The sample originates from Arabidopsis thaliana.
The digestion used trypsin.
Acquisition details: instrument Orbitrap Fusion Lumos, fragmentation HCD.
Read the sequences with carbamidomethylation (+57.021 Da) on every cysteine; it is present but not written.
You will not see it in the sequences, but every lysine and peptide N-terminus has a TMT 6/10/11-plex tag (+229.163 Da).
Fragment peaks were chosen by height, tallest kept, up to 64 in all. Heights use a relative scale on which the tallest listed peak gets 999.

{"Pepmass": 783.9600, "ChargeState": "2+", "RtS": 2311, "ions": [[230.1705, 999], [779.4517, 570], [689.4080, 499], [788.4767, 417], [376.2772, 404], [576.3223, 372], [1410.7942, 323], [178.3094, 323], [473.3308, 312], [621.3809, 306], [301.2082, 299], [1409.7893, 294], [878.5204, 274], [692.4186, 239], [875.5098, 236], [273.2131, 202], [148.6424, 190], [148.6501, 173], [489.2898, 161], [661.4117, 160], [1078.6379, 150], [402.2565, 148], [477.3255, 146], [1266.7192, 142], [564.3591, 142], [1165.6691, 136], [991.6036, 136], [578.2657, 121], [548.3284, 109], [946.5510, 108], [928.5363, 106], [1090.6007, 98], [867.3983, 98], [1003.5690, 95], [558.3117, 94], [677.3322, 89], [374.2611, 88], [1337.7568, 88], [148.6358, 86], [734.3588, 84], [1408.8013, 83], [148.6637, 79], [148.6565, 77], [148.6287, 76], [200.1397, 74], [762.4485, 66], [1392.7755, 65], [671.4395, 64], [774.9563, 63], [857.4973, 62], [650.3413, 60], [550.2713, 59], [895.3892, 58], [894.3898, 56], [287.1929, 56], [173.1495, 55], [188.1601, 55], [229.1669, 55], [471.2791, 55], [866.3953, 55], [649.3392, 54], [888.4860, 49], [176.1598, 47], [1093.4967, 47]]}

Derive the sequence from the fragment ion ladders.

Taking the precursor at m/z 783.9600 with its charge of 2+, we get a neutral mass of 1565.905 Da.

Stepping through the y ions from the C-terminus, beginning from water plus a proton (19.018):
y1 376.2772: +357.2594 = K(+229.16)
y2 477.3255: +101.0483 = T
y3 564.3591: +87.0336 = S
y4 621.3809: +57.0218 = G
y5 692.4186: +71.0377 = A
y6 779.4517: +87.0331 = S
y7 878.5204: +99.0687 = V
y8 991.6036: +113.0832 = L/I
y9 1078.6379: +87.0343 = S
y10 1165.6691: +87.0312 = S
y11 1266.7192: +101.0501 = T
Mass difference, last y ion to MH+: 300.19 = A with the terminal +229.16

b ions read from the N-terminal end; the starting point is a proton (1.007):
b1 301.2082: +300.2009 = A with the terminal +229.16
b2 402.2565: +101.0483 = T
b3 489.2898: +87.0333 = S
b4 576.3223: +87.0325 = S
b5 689.4080: +113.0857 = L/I
b6 788.4767: +99.0687 = V
b7 875.5098: +87.0331 = S
b8 946.5510: +71.0412 = A
b9 1003.5690: +57.0180 = G
b10 1090.6007: +87.0317 = S
From the end of the b ladder to the whole peptide (MH+, less water): 458.30 = a gap that could be K(+229.16) + T

Peptide match ATSSLVSAGSTK; calc. mass 1565.903 Da. The steps do not tell L from I, so the letters chosen there are not shown by the ladders.

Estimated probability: 99%
Marked peaks: y1 (376.2772) | y2 (477.3255) | y3 (564.3591) | y4 (621.3809) | y5 (692.4186) | y6 (779.4517) | y7 (878.5204) | y8 (991.6036) | y9 (1078.6379) | y10 (1165.6691) | y11 (1266.7192) | b1 (301.2082) | b2 (402.2565) | b3 (489.2898) | b4 (576.3223) | b5 (689.4080) | b6 (788.4767) | b7 (875.5098) | b8 (946.5510) | b9 (1003.5690) | b10 (1090.6007) | b3-H2O (471.2791) | b4-H2O (558.3117) | b7-H2O (857.4973) | b8-H2O (928.5363) | a1 (273.2131) | a2 (374.2611) | a4 (548.3284) | a5 (661.4117) | p-H2O^2 (774.9563) | intact tag (230.1705)